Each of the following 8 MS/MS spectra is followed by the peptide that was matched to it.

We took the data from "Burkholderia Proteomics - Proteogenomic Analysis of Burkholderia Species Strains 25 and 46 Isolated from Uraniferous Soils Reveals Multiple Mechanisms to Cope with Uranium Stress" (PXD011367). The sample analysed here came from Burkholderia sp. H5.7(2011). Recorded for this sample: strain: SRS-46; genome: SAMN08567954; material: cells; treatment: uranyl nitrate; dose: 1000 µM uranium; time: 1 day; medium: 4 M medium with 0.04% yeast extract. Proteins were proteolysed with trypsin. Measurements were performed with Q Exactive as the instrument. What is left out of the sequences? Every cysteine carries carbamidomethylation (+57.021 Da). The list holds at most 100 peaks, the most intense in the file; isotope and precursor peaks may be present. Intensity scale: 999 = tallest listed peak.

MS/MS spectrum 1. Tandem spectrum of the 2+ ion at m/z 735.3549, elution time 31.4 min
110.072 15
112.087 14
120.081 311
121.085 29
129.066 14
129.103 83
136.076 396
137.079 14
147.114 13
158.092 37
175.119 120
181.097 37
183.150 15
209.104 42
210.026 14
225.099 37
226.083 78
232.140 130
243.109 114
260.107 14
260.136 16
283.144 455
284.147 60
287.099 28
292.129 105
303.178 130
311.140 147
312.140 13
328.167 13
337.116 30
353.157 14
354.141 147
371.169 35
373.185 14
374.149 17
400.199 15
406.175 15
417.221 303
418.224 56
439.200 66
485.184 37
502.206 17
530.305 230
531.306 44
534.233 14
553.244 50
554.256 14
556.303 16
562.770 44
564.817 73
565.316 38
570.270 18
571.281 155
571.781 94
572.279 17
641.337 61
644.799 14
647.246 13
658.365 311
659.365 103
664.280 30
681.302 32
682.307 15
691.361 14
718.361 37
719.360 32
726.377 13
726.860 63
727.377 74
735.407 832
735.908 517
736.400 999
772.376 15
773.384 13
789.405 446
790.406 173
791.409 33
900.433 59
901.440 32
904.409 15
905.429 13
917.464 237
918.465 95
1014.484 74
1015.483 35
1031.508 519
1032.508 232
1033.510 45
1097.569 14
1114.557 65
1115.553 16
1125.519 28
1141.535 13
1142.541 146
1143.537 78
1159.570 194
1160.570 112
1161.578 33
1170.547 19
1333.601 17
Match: FYQNQMQINAGR (prob. 0.99)
Marked peaks:
  1031.508 y9+
  283.144 a2+
  789.405 y7+
  136.076 Y immonium
  658.365 y6+
  120.081 F immonium
  417.221 y4+
  917.464 y8+
  1032.508 y9+ iso1
  530.305 y5+
  1159.570 y10+
  790.406 y7+ iso1
  311.140 b2+
  1142.541 y10-NH3+
  232.140 y2+
  303.178 y3+
  175.119 y1+
  243.109 QN internal
  1160.570 y10+ iso1
  292.129 YQ internal
  659.365 y6+ iso1
  918.465 y8+ iso1
  1143.537 y10-NH3+ iso1
  1014.484 y9-NH3+
  439.200 b3+
  641.337 y6-NH3+
  284.147 a2+ iso1
  900.433 y8-NH3+
  418.224 y4+ iso1
  553.244 b4+
  1033.510 y9+ iso2
  531.306 y5+ iso1
  158.092 y1-NH3+
  371.169 QNQ internal
  1015.483 y9-NH3+ iso1
  791.409 y7+ iso2
  1161.578 y10+ iso2
  681.302 b5+
  901.440 y8-NH3+ iso1
  664.280 b5-NH3+
  121.085 F immonium iso1
  374.149 NQM internal
  502.206 QNQM internal
  400.199 y4-NH3+
  682.307 b5+ iso1
  772.376 y7-NH3+
  406.175 YQN internal
  112.087 R-NH3 immonium
  129.066 AG internal
  534.233 YQNQ internal
  260.107 QM internal
  137.079 Y immonium iso1
  773.384 y7-NH3+ iso1
  312.140 b2+ iso1

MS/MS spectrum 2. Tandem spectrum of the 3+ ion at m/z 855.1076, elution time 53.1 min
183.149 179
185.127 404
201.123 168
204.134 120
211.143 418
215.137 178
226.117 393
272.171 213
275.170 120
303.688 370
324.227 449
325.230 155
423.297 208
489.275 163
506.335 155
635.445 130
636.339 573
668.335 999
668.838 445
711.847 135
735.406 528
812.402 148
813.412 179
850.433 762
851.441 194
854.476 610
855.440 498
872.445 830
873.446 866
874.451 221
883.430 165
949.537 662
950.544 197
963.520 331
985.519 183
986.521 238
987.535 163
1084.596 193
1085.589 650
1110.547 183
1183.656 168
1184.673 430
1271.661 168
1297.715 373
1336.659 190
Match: ALVDLDQATLTSPQM[Oxidation]LDVFNTVR (prob. 0.90)
Marked peaks:
  668.335 y11++
  850.433 y7+
  636.339 y5+
  735.406 y6+
  668.838 y11++ iso1
  185.127 b2+
  963.520 y8+
  851.441 y7+ iso1
  1110.547 y9+
  1271.661 y11-CH4SO+
  489.275 y4+
  711.847 y12++

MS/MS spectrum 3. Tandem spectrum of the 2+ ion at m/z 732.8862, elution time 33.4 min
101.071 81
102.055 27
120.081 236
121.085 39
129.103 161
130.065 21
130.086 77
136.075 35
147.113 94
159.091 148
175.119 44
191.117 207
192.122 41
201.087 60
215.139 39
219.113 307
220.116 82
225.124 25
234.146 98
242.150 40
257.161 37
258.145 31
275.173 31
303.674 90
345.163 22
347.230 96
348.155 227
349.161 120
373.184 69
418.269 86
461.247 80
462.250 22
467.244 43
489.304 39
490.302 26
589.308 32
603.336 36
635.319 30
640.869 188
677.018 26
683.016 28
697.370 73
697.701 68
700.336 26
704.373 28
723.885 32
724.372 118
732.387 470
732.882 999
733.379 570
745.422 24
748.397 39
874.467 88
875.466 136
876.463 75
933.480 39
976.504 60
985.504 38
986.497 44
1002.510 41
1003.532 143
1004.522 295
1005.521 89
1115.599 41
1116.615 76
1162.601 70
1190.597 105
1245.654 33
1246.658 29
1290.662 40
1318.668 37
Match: RTDVYLQGAWQK (prob. 0.99)
Marked peaks:
  732.882 p++
  733.379 p++ iso1
  1004.522 b9+
  129.103 y1-H2O+
  159.091 W immonium
  724.372 p-NH3++
  1190.597 b10+
  147.113 y1+
  1005.521 b9+ iso1
  101.071 Q immonium
  461.247 y3+
  130.086 y1-NH3+
  1162.601 a10+
  373.184 b3+
  976.504 y8-NH3+
  986.497 b9-H2O+
  467.244 b8++
  1290.662 y11-H2O+
  748.397 b6+
  933.480 b8+
  257.161 y2-H2O+
  1318.668 b11+
  136.075 Y immonium
  589.308 y5+
  723.885 p-H2O++
  275.173 y2+
  258.145 y2-NH3+
  635.319 b5+
  700.336 y6-NH3+
  462.250 y3+ iso1
Further peaks fit a co-eluting peptide: FAELQEQQAALSK (2+), giving b2+ 219.113, y2+ 234.146, y3+ 347.230, b3+ 348.155, y4+ 418.269, y5+ 489.304, y7+ 745.422, y8+ 874.467

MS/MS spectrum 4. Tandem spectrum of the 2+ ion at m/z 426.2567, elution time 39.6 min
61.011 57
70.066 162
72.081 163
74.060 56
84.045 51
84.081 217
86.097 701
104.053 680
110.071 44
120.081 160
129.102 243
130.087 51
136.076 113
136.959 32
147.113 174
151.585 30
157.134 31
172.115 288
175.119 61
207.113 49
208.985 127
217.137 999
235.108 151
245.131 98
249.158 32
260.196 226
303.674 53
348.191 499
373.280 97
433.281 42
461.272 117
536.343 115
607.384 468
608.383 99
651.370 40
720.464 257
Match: MLSFLLK (prob. 0.99)
Marked peaks:
  217.137 a2+
  86.097 L/I immonium
  104.053 M immonium
  348.191 LSF internal
  607.384 y5+
  720.464 y6+
  129.102 y1-H2O+
  260.196 y2+
  84.081 K-NH3 immonium
  147.113 y1+
  120.081 F immonium
  235.108 SF internal
  461.272 LSFL internal
  608.383 y5+ iso1
  245.131 b2+
  373.280 y3+
  130.087 y1-NH3+
  207.113 SF-CO internal

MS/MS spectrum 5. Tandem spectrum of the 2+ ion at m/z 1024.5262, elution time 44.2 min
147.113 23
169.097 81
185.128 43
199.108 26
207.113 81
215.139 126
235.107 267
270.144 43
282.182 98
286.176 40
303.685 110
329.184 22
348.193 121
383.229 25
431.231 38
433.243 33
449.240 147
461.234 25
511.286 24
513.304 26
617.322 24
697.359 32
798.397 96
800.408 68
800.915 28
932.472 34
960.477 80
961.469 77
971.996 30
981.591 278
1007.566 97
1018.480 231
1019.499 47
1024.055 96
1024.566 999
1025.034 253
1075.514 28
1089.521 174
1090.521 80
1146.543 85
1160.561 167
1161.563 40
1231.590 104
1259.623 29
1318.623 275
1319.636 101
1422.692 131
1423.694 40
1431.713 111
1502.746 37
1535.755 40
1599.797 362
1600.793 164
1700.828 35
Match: LALSQLYLADDRLDDAQK (prob. 0.90)
Marked peaks:
  1422.692 y12+
  1146.543 y10+
  960.477 y8+
  185.128 b2+
  1535.755 y13+
  1423.694 y12+ iso1
  932.472 y16++
  1259.623 y11+
  1075.514 y9+
  513.304 b5+
  461.234 y4+
  147.113 y1+
  329.184 y3-NH3+

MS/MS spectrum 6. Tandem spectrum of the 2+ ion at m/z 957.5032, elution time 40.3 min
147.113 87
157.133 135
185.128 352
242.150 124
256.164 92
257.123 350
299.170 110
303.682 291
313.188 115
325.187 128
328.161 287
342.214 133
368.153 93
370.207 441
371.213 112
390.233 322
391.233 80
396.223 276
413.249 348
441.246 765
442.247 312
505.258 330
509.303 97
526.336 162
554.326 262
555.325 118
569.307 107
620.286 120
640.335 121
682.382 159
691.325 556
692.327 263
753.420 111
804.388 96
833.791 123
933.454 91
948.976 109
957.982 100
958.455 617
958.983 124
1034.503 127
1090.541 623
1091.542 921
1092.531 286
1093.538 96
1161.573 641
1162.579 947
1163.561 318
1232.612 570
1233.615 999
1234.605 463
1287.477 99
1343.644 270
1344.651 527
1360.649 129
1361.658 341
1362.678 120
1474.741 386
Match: ALAGGALQAAGTQIADDGSVK (prob. 0.99)
Marked peaks:
  441.246 b6+
  1161.573 y12+
  1090.541 y11+
  1232.612 y13+
  691.325 y7+
  370.207 b5+
  185.128 b2+
  257.123 AGGA internal
  413.249 a6+
  505.258 y5+
  390.233 y4+
  442.247 b6+ iso1
  328.161 QAAG internal
  1343.644 y14-NH3+
  692.327 y7+ iso1
  554.326 b7+
  526.336 a7+
  682.382 b8+
  157.133 a2+
  342.214 a5+
  1360.649 y14+
  242.150 LQ internal
  620.286 y6+
  555.325 b7+ iso1
  313.188 b4+
  371.213 b5+ iso1
  753.420 b9+
  299.170 LAGG internal
  948.976 p-NH3++
  256.164 b3+
  147.113 y1+
  391.233 y4+ iso1

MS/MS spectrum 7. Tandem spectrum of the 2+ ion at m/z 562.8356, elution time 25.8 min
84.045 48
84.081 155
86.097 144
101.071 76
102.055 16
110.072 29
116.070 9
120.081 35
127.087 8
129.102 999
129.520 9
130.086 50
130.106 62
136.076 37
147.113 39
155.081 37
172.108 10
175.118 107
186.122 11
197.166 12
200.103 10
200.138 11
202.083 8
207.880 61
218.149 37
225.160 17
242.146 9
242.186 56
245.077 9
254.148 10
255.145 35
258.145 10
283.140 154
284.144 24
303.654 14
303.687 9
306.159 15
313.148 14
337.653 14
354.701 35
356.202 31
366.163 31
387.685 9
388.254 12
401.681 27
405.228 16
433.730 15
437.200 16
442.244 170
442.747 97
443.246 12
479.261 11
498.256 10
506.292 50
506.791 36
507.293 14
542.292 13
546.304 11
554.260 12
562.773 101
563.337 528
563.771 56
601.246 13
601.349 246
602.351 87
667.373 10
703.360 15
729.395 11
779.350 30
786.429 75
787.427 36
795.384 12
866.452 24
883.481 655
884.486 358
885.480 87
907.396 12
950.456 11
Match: IKPGQPVVMR (prob. 0.99)
Marked peaks:
  883.481 y8+
  884.486 y8+ iso1
  601.349 y5+
  442.244 y8++
  84.081 K-NH3 immonium
  283.140 PGQ internal
  86.097 L/I immonium
  175.118 y1+
  442.747 y8++ iso1
  602.351 y5+ iso1
  101.071 Q immonium
  786.429 y7+
  242.186 b2+
  506.292 y9++
  84.045 Q-NH3 immonium
  155.081 PG internal
  787.427 y7+ iso1
  506.791 y9++ iso1
  284.144 PGQ internal iso1
  866.452 y8-NH3+
  225.160 b2-NH3+
  405.228 y3+
  306.159 y2+
  433.730 y8-NH3++
  507.293 y9++ iso2
  443.246 y8++ iso2
  479.261 PGQPV internal
  254.148 b5-NH3++
  127.087 PG-CO internal

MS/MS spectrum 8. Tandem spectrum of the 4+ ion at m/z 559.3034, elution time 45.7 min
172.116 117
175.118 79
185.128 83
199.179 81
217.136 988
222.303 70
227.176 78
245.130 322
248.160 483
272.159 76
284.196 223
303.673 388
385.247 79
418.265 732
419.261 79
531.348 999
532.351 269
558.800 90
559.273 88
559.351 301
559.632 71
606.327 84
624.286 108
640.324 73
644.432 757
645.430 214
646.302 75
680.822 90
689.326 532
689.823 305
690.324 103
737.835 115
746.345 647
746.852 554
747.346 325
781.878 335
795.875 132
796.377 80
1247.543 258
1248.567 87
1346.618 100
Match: MIAEDKRPASYDNVLLGITK (prob. 0.90)
Marked peaks:
  531.348 y5+
  217.136 a2+
  644.432 y6+
  418.265 y4+
  746.345 b13++
  746.852 b13++ iso1
  689.326 b12++
  248.160 y2+
  245.130 b2+
  689.823 b12++ iso1
  532.351 y5+ iso1
  284.196 LLG internal
  645.430 y6+ iso1
  795.875 b14++
  737.835 b13-NH3++
  690.324 b12++ iso2
  185.128 IA internal
  199.179 LL-CO internal
  796.377 b14++ iso1
  227.176 LL internal
  272.159 GIT internal